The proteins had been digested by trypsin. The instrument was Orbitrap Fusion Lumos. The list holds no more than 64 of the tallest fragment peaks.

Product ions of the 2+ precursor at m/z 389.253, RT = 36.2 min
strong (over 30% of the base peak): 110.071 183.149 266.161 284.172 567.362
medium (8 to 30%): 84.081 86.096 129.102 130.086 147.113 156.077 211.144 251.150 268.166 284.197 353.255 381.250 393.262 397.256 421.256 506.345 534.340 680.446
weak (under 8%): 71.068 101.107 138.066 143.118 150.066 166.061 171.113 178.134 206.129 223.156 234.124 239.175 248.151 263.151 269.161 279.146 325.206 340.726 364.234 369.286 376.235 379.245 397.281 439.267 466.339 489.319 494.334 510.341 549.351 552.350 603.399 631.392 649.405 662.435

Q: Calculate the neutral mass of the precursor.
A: From (m/z − 1.00728) × 2 we get 776.491 Da.

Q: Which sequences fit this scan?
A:
* PLGIIHK [confident]

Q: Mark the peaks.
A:
183.149: a2
284.172: y2
110.071: imm(H)
567.362: y5
266.161: y2-H2O
680.446: y6
421.256: int(GIIH)
86.096: imm(L/I)
147.113: y1
268.166: b3
381.250: b4
397.256: y3
251.150: int(IH)
211.144: b2
129.102: y1-H2O
130.086: y1-NH3
84.081: imm(K-NH3)
353.255: a4
284.197: int(LGI)
223.156: int(IH-CO)
494.334: b5
466.339: a5
379.245: y3-H2O
171.113: int(LG)
510.341: y4
364.234: int(IIH)
603.399: a6
101.107: imm(K)
143.118: int(LG-CO)
397.281: int(LGII)
631.392: b6
340.726: y6^2+

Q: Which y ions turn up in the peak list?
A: y1, y2, y3, y4, y5 and y6.

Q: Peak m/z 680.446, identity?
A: That peak, m/z 680.446, is y6: the last 6 residues (LGIIHK), charge 1+.

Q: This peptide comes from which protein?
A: Magnesium transporter CorA (CTI16_01820, A0A3R8N5C1), residues 88 to 94; the same sequence is also encoded elsewhere (other genes: 4).

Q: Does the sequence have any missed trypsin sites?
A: Missed cleavages: none.